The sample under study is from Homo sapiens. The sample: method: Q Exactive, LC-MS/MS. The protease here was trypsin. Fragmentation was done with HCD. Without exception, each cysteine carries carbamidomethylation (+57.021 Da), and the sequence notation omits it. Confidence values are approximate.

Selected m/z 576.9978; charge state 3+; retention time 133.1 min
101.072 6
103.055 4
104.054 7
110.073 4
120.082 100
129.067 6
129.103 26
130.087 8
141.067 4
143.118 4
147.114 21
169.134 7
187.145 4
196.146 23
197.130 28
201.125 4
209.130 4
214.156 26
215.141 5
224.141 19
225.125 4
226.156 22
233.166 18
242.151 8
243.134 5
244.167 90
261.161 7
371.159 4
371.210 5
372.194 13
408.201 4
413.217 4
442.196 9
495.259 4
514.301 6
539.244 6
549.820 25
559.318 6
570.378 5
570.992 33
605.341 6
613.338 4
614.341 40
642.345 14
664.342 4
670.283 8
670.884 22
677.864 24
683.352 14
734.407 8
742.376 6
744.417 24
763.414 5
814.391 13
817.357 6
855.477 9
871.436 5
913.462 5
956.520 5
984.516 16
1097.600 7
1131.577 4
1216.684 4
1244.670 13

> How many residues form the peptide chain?
Number of residues: 15.

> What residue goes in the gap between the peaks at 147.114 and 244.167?
The observed gap, 97.053, agrees with the residue mass of proline (P), 97.053.

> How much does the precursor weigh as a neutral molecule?
By the relation M = (m/z − 1.00728) × 3, M is 1727.972 Da.

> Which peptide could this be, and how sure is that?
QLFLEAVERSQALPK
Assignment confidence: 0.99

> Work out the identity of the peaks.
101.072 = a1, 120.082 = F immonium, 129.103 = y1-H2O, 130.087 = y1-NH3, 147.114 = y1, 214.156 = a2, 215.141 = internal LE-CO, 224.141 = b2-H2O, 225.125 = b2-NH3, 226.156 = y2-H2O, 233.166 = internal LF-CO, 242.151 = b2, 243.134 = internal LE, 244.167 = y2, 261.161 = internal LF, 371.210 = b3-H2O, 372.194 = b3-NH3, 514.301 = y9²⁺, 549.820 = y10²⁺, 570.992 = precursor-H2O³⁺, 605.341 = y11-H2O²⁺, 613.338 = b5-H2O, 614.341 = y11²⁺, 642.345 = b11-H2O²⁺, 670.884 = y12²⁺, 677.864 = b12-H2O²⁺, 734.407 = b13-H2O²⁺, 744.417 = y13²⁺
Probably co-isolated: PSADAPMFVMGVNHEK/3 at m/z 577.28, with 371.159 = b4, 413.217 = y3, 442.196 = b5, 683.352 = y6, 814.391 = y7, 817.357 = b8, 913.462 = y8